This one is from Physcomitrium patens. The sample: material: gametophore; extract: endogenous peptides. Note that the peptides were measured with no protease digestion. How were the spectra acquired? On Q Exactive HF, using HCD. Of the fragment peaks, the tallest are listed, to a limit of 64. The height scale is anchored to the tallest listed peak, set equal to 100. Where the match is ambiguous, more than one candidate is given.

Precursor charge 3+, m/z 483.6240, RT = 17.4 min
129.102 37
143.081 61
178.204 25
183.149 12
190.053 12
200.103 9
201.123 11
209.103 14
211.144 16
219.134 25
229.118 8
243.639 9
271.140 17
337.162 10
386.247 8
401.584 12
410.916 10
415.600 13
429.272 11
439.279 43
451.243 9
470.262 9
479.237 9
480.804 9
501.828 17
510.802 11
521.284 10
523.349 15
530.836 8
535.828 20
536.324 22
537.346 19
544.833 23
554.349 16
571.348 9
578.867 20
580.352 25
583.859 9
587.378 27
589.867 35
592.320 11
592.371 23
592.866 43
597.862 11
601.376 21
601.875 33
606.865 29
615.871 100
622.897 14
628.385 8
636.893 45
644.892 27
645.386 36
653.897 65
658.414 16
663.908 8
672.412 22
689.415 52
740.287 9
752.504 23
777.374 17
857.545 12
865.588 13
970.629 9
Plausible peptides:
* AAQAHLAKKTPLIS [0.99]
Modifications: none | Molecular formula: C65H113N19O18 | Calculated mass: 1447.8511 Da | Error: -0.6 ppm | Bonds covered: 10 of 13 | Source protein: alanine--glyoxylate transaminase (LOC112295317, A9RNQ2) | Organism: Physcomitrium patens | Neutral mass: 1447.850 Da | Residues the ladder does not order: A7-K8, K9-T10, P11-L12
Fragment annotation:
143.081	b2
183.149	int. PL-28
200.103	int. AQ
201.123	y2-18
209.103	int. AH
211.144	int. PL
219.134	y2
271.140	b3
337.162	int. QAH
429.272	y4
451.243	a5
479.237	b5
510.802	b10^2+
554.349	y10^2+
589.867	y11^2+
592.320	b6
606.865	b12-18^2+
615.871	b12^2+
644.892	y12-18^2+
645.386	y12-17^2+
653.897	y12^2+
658.414	y6
672.412	b13^2+
689.415	y13^2+
857.545	y8
970.629	y9